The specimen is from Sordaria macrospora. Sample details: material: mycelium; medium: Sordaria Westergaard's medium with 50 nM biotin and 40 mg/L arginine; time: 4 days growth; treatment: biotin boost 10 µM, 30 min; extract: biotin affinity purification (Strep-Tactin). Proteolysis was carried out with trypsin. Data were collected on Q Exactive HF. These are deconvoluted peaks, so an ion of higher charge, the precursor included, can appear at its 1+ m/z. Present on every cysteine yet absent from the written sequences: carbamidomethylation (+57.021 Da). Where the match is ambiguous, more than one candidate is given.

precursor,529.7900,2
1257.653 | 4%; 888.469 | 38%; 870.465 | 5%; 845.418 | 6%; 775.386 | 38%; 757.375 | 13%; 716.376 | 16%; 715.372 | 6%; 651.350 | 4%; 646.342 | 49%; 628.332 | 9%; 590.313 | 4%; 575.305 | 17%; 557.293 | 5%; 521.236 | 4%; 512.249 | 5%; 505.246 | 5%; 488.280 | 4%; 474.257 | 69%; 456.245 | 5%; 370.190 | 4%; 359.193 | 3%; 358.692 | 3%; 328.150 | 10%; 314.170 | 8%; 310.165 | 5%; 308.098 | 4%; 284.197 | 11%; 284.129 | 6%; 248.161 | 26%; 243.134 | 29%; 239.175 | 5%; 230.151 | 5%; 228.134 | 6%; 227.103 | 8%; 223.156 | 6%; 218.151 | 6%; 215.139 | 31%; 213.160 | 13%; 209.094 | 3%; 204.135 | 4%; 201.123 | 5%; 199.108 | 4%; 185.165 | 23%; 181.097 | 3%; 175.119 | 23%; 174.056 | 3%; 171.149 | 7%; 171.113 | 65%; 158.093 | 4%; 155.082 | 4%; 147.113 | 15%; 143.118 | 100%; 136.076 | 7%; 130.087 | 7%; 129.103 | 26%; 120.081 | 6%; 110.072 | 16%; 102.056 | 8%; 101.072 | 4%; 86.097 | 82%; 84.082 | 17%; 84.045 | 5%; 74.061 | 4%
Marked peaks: [(147.11, "y(1)+"), (248.16, "y(2)+"), (474.26, "y(4)+"), (575.31, "y(5)+"), (646.34, "y(6)+"), (775.39, "y(7)+"), (888.47, "y(8)+"), (171.11, "b(2)+"), (284.20, "b(3)+"), (129.10, "y(1)-H2O+"), (130.09, "y(1)-NH3+"), (230.15, "y(2)-H2O+"), (359.19, "y(3)-H2O+"), (456.25, "y(4)-H2O+"), (557.29, "y(5)-H2O+"), (628.33, "y(6)-H2O+"), (757.38, "y(7)-H2O+"), (870.47, "y(8)-H2O+"), (143.12, "a(2)+"), (181.10, "internal-TP-H2O"), (185.17, "internal-VL-CO"), (199.11, "internal-TP"), (209.09, "internal-PE-H2O"), (213.16, "internal-VL"), (215.14, "internal-LE-CO"), (227.10, "internal-PE"), (243.13, "internal-LE"), (314.17, "internal-LEA"), (328.15, "internal-TPE"), (74.06, "immonium T"), (84.05, "immonium E-H2O"), (84.08, "immonium K-NH3"), (86.10, "immonium L/I"), (102.06, "immonium E")]
Match: AVLEATPETK (confidence 99%)
Modifications: none; Precursor mass error: -0.1 ppm; Matched intensity: 80%; Bonds covered: 7 of 9; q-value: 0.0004; Taxon: Sordaria macrospora; Order taken from the database: A1-V2, P7-E8